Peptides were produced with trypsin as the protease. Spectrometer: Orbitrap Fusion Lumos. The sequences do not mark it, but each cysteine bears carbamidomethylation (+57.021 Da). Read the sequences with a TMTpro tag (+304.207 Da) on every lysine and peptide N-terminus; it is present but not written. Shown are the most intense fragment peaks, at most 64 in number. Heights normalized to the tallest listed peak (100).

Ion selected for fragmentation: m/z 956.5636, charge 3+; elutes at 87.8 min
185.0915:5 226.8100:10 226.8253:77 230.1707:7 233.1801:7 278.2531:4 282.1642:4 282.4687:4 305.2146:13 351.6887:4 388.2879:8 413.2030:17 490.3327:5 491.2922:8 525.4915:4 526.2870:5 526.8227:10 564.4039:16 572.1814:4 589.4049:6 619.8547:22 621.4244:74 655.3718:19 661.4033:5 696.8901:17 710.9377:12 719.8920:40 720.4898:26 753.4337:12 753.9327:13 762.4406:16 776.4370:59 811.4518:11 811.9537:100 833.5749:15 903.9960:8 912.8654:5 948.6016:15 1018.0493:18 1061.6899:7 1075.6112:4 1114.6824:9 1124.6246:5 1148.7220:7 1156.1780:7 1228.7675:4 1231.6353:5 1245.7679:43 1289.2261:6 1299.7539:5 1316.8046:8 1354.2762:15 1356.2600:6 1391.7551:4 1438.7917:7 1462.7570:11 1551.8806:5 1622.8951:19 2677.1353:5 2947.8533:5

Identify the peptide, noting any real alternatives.
WKEGEAT(+27.99)LAPSLDLVGKI
Estimated confidence: 90%
Competing matches: nothing close

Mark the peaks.
mz,ion
811.9537,b9++
621.4244,y3
776.4370,b8++
1245.7679,y9
719.8920,b7++
720.4898,y4
619.8547,b5++
655.3718,b6++
1622.8951,b9
1018.0493,b13++
413.2030,internal PSLD
564.4039,y2
833.5749,y5
948.6016,y6
305.2146,intact tag
526.8227,b3++
903.9960,b11++
1316.8046,y10
491.2922,b1
1148.7220,y8
1438.7917,b7
1061.6899,y7
185.0915,internal PS
1551.8806,b8
490.3327,internal GK
526.2870,internal PSLDL

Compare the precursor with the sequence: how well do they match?
Theoretical m/z = 956.5615, thus error = +2.2 ppm.

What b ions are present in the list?
b1, b3, b5, b6, b7, b8, b9, b11 and b13.

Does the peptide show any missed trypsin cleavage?
Missed cleavage count: 2; located after K2 and K17.

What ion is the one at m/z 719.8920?
m/z 719.8920 is b7++: the first 7 residues (WKEGEAT), charge 2+.